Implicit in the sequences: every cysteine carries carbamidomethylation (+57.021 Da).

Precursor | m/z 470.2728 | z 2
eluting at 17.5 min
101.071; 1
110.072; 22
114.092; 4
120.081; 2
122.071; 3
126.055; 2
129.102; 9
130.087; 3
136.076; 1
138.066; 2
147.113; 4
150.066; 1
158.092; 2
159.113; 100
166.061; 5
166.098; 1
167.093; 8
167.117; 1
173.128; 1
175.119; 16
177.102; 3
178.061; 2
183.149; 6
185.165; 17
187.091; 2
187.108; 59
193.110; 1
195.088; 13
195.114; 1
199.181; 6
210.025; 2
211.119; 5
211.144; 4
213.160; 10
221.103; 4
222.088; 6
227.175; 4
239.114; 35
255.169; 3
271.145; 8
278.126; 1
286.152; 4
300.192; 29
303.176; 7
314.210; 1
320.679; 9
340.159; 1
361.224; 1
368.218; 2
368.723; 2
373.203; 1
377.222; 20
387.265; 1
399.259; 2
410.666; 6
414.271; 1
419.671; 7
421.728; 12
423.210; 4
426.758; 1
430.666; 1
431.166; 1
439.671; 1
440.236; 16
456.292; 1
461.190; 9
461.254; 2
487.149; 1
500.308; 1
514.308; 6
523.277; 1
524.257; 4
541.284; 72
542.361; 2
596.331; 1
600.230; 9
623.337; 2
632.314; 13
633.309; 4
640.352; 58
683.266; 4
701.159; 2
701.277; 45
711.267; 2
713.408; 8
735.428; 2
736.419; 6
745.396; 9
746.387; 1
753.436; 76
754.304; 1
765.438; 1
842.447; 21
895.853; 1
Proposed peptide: SVLVTHQR - 90%
Modifications: none | Elemental formula: C40H70N14O12 | Monoisotopic mass: 938.5298 Da | Mass error: +1.4 ppm | Share of listed intensity explained: 67% | Bonds covered: 7 of 7 | Neutral mass: 938.531 Da | Order not shown by the fragments: none
Marked peaks: 101.071 (Q immonium), 110.072 (H immonium), 158.092 (y(1)-NH3), 159.113 (a(2)), 175.119 (y(1)), 185.165 (internal-VL-CO), 187.108 (b(2)), 211.119 (internal-TH-CO), 213.160 (internal-VL), 221.103 (internal-TH-H2O), 239.114 (internal-TH), 271.145 (y(4)(2+)), 286.152 (y(2)-NH3), 300.192 (b(3)), 303.176 (y(2)), 314.210 (internal-LVT), 320.679 (y(5)(2+)), 368.218 (y(6)-H2O(2+)), 377.222 (y(6)(2+)), 399.259 (b(4)), 423.210 (y(3)-NH3), 426.758 (y(7)(2+)), 440.236 (y(3)), 500.308 (b(5)), 523.277 (y(4)-H2O), 524.257 (y(4)-NH3), 541.284 (y(4)), 640.352 (y(5)), 735.428 (y(6)-H2O), 753.436 (y(6))

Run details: The material is from Homo sapiens. Conditions of this sample: strain: MCF7; material: cell line. Peptides were generated by digestion with trypsin. Dissociation method: HCD.